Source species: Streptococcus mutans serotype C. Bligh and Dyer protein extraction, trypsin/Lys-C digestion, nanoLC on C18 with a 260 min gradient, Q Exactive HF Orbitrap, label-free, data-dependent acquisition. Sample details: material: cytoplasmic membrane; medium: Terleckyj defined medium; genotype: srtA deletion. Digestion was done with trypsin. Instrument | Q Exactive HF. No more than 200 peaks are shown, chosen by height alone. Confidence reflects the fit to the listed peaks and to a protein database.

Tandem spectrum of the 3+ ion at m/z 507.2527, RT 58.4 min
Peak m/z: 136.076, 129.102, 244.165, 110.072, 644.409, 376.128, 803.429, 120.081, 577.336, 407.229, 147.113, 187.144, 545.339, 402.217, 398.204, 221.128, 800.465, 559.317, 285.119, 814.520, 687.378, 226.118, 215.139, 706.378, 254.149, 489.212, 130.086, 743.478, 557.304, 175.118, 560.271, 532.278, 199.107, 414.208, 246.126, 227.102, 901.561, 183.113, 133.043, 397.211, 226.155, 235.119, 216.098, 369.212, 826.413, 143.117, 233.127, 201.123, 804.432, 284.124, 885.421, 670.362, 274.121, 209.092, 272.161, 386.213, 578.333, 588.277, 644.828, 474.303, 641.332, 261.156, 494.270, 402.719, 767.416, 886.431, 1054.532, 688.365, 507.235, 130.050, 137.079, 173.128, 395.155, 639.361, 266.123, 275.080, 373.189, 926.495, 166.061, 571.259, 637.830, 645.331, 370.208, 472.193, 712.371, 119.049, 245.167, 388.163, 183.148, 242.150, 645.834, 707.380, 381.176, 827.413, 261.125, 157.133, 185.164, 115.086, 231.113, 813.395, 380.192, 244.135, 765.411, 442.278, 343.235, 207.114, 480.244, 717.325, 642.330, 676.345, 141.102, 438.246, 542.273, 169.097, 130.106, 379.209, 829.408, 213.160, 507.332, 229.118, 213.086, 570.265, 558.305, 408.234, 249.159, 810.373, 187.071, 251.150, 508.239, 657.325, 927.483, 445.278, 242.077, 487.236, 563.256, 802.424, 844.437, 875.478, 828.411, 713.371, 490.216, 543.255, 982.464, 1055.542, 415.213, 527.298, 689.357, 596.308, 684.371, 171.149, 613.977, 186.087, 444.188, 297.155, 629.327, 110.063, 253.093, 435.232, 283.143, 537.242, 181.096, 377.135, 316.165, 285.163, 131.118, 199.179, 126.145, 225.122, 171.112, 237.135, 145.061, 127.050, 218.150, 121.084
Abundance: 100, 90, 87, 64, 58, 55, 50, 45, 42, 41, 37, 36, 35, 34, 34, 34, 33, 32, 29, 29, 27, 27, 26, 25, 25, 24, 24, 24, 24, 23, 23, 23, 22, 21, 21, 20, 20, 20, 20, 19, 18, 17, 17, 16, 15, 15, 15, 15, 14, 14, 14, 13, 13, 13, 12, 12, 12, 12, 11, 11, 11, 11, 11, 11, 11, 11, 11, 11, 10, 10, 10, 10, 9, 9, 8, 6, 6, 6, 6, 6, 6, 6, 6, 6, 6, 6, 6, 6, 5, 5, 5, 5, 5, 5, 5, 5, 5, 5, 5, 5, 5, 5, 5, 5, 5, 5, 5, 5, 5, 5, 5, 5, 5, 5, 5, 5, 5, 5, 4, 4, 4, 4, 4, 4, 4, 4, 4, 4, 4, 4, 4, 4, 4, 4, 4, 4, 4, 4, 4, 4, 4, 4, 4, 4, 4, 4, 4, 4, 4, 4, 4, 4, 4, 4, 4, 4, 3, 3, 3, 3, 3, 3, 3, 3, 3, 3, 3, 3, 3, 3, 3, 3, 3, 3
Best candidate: TNC[+57.0215]LVEPEGIYPK
Chance of being right: 0.99
Modifications: carbamidomethylation on C3 | Intensity explained: 36% | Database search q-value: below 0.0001 | Taxon: Streptococcus mutans | Precursor neutral mass: 1518.736 Da
Fragment matches: 147.11 = y1, 244.17 = y2, 407.23 = y3, 577.34 = y5, 706.38 = y6, 803.43 = y7, 402.22 = y7^2, 216.10 = b2, 376.13 = b3, 489.21 = b4, 588.28 = b5, 717.33 = b6, 129.10 = y1-H2O, 130.09 = y1-NH3, 226.16 = y2-H2O, 688.37 = y6-H2O, 570.27 = b5-H2O, 571.26 = b5-NH3, 284.12 = internal-PEG, 373.19 = internal-C[+57.0215]LV, 388.16 = internal-NC[+57.0215]L, 487.24 = internal-NC[+57.0215]LV, 560.27 = internal-PEGIY, 657.33 = internal-PEGIYP, 133.04 = imm(C(cam)), 136.08 = imm(Y), 130.11 = y1-H2O+i, 137.08 = imm(Y)+i, 245.17 = y2+i, 402.72 = y7^2+i, 408.23 = y3+i, 490.22 = b4+i, 578.33 = y5+i, 707.38 = y6+i, 804.43 = y7+i
Looks chimeric with: LSAVVASVLR/2 at m/z 507.82, with 175.12 = y1, 201.12 = b2, 272.16 = b3, 474.30 = y4, 545.34 = y5, 644.41 = y6, 743.48 = y7